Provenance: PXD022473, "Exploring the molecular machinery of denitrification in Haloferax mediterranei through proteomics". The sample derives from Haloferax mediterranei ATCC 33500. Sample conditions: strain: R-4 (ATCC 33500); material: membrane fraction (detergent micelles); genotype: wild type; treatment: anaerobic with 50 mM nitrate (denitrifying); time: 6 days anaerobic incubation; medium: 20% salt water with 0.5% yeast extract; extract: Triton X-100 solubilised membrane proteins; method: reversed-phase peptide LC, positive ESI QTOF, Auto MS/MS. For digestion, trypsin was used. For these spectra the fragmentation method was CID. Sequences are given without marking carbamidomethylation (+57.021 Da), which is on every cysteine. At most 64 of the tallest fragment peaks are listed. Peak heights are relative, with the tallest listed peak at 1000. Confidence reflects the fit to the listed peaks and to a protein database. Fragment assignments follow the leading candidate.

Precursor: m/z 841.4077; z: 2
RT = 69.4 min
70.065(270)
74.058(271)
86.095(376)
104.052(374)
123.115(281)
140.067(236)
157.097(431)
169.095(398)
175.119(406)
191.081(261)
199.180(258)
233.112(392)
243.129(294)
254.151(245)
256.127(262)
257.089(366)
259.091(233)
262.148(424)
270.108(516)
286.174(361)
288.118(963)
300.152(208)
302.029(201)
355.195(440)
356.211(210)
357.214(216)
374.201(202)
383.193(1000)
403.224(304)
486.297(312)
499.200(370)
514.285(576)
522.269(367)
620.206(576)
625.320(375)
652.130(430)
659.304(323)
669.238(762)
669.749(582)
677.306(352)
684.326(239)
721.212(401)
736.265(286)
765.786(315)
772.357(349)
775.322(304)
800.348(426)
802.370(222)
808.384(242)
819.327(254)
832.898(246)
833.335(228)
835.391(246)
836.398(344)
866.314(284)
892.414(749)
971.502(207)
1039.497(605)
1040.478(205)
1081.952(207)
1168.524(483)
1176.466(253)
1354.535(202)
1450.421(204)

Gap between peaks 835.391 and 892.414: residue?
Subtraction gives 57.023, which matches the residue mass of glycine (G) (57.021).

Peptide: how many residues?
The peptide has 15 residues.

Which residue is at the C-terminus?
The residue is arginine (R).

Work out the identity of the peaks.
175.12 y1
522.27 y4
835.39 y7
892.41 y8
1168.52 y10
288.12 b3
514.29 b5
270.11 b3-H2O
383.19 b4-H2O
625.32 b6-H2O
832.90 precursor-NH3^2+
70.07 Imm-P
86.10 Imm-L/I

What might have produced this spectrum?
EGTLIEFGPESPSYR
Estimated probability: 0.99
Competing matches: none found

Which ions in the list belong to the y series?
y1, y4, y7, y8 and y10.

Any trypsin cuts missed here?
No missed cleavages.

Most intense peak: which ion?
m/z 383.193 = b4-H2O; the first 4 residues (EGTL), charge 1+ after loss of water.